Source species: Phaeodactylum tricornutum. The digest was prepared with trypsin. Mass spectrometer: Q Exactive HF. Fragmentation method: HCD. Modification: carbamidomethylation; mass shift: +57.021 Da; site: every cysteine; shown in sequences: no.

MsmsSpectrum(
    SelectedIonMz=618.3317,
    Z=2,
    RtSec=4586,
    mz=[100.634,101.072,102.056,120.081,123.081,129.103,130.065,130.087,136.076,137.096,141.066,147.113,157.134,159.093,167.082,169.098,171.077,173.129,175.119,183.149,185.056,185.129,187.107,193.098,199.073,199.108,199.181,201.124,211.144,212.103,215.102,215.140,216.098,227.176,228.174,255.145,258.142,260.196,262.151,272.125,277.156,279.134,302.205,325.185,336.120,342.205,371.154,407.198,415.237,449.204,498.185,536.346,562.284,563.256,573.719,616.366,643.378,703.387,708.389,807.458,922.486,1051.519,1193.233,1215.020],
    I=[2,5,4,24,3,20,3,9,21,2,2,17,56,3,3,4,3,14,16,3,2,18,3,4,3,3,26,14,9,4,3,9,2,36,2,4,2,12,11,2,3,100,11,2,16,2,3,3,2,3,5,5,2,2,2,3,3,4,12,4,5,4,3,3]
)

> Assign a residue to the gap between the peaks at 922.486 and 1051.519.
Spacing 129.033 -> glutamate (E), residue mass 129.043.

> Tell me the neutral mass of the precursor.
With 1.00728 as the proton mass, (m/z − 1.00728) × 2 = 1234.649 Da.

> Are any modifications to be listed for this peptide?
No, nothing to report.

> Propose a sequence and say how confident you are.
ALEDVGDYLLK, probability 0.99

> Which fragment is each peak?
102.056 is imm E, 129.103 is y1-H2O, 130.087 is y1-NH3, 136.076 is imm Y, 147.113 is y1, 157.134 is a2, 185.129 is b2, 260.196 is y2, 272.125 is int. DVG, 336.120 is int. GDY, 449.204 is int. GDYL, 536.346 is y4, 708.389 is y6, 807.458 is y7, 922.486 is y8, 1051.519 is y9

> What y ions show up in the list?
y1, y2, y4, y6, y7, y8 and y9.

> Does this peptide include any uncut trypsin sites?
Count: 0.

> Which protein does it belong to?
Xylose isomerase (PTTT1_LOCUS35086, A0A8J9TS61), residues 122 to 132.

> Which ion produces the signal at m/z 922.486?
m/z 922.486 is y8: the last 8 residues (DVGDYLLK), charge 1+.